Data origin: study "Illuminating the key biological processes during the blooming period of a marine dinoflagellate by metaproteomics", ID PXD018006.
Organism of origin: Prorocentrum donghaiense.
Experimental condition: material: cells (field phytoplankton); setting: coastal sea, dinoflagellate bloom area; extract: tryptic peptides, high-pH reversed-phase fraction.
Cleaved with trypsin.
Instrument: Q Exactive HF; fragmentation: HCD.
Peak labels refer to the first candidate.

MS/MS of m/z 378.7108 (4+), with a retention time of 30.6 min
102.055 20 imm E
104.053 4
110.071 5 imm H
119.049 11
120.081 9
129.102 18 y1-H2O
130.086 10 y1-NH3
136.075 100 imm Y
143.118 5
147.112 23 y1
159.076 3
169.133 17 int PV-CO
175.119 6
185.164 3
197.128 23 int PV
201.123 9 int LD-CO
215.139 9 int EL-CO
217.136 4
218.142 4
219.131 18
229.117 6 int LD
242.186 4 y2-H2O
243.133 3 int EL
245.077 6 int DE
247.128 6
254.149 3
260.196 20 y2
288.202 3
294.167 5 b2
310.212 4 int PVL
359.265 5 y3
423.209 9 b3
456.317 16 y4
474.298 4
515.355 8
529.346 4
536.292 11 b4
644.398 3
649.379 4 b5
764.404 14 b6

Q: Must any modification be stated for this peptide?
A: No.

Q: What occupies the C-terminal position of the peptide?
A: That is lysine (K).

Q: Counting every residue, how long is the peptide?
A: The peptide is 12 residues long.

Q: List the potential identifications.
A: RHELLDEYPVLK 0.99

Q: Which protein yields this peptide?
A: Uncharacterized protein (PCOR1329_LOCUS9719, A0ABN9QET7, Prorocentrum cordatum), residues 588 to 599.

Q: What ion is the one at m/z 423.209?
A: The ion b3 accounts for m/z 423.209: the first 3 residues (RHE), charge 1+.

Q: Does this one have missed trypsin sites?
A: missed=1; after R1.